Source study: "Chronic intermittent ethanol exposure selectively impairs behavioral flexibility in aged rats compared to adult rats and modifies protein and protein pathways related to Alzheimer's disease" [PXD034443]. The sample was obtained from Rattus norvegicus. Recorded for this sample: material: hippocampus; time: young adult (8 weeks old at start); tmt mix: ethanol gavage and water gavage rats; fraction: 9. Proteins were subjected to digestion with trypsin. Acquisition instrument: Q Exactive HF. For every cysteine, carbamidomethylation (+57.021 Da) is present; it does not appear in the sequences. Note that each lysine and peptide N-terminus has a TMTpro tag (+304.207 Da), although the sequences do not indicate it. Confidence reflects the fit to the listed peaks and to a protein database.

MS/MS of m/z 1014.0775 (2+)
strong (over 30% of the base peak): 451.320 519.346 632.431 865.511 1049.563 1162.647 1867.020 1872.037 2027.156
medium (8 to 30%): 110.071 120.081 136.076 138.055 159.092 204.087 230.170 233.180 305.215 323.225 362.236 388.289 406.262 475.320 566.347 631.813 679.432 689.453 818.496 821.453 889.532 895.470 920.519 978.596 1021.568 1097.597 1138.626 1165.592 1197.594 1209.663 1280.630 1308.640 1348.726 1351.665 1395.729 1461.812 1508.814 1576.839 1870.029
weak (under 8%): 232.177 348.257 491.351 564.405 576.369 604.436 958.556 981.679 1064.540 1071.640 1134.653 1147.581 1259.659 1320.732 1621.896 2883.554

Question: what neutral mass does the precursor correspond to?
2026.140 Da, found by subtracting 1.00728 from the m/z and multiplying the difference by 2.

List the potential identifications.
TLIGEACIWLDK [99%]

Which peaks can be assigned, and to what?
159.092 Imm-W
305.215 tag ion
406.262 b1+
451.320 y1+
491.351 a2+
519.346 b2+
566.347 y2+
604.436 a3+
632.431 b3+
679.432 y3+
689.453 b4+
818.496 b5+
865.511 y4+
889.532 b6+
978.596 y5+
1021.568 a7+
1049.563 b7+
1134.653 a8+
1138.626 y6+
1162.647 b8+
1209.663 y7+
1320.732 a9+
1348.726 b9+
1395.729 y9+
1461.812 b10+
1508.814 y10+
1576.839 b11+
1621.896 y11+
2027.156 p+

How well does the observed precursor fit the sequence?
By calculation the m/z is 1014.0782, which means an error of -0.7 ppm.

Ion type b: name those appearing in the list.
b1, b2, b3, b4, b5, b6, b7, b8, b9, b10 and b11.

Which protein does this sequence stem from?
Protein piccolo (Pclo, Q9JKS6), residues 5053 to 5064.